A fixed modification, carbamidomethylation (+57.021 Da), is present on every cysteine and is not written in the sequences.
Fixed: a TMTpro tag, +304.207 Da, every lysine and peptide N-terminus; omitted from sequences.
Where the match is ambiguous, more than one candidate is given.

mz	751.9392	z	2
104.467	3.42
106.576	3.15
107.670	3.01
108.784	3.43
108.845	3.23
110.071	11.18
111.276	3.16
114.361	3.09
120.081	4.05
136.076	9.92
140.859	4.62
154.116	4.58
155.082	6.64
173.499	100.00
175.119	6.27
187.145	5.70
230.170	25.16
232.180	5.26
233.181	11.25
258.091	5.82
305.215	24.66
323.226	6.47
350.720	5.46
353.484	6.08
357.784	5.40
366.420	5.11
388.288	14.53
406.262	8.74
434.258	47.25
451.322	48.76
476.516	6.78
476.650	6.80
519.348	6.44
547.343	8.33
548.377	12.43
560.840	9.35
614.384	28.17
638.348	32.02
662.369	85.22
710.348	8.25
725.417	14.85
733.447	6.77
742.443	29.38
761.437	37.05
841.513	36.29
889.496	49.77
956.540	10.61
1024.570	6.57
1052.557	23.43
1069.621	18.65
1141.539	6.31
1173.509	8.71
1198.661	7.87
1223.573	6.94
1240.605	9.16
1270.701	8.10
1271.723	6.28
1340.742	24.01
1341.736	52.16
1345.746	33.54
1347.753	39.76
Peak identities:
* 451.322 = y1 +K
* 614.384 = y2 +Y
* 742.443 = y3 +Q
* 841.513 = y4 +V
* 956.540 = y5 +D
* 1069.621 = y6 +I
* 434.258 = b1 +E
* 547.343 = b2 +I
* 662.369 = b3 +D
* 761.437 = b4 +V
* 889.496 = b5 +Q
* 1052.557 = b6 +Y
* 725.417 = y3-17
* 406.262 = a1
* 519.348 = a2
* 733.447 = a4
* 1024.570 = a6
* 136.076 = imm. Y
* 305.215 = cleaved tag
Leading candidate: EIDVQYK [0.99]
PTMs: only the fixed ones | Chemical formula: C56[13C]14H113N11[15N]4O20 | Error: +0.1 ppm | Bond coverage: 6 of 6 | Neutral mass: 1501.864 Da

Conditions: In terms of species, the sample is from Mus musculus. Cells lysed in 2% SDS/TCEP buffer with protease and phosphatase inhibitors, boiled, clarified; protein digested and analysed by LC-MS/MS on an Orbitrap Fusion, likely isobaric-labelled multiplexes with peptide fractions. Proteins were proteolysed with trypsin. Fragmentation: HCD; instrument: Orbitrap Fusion.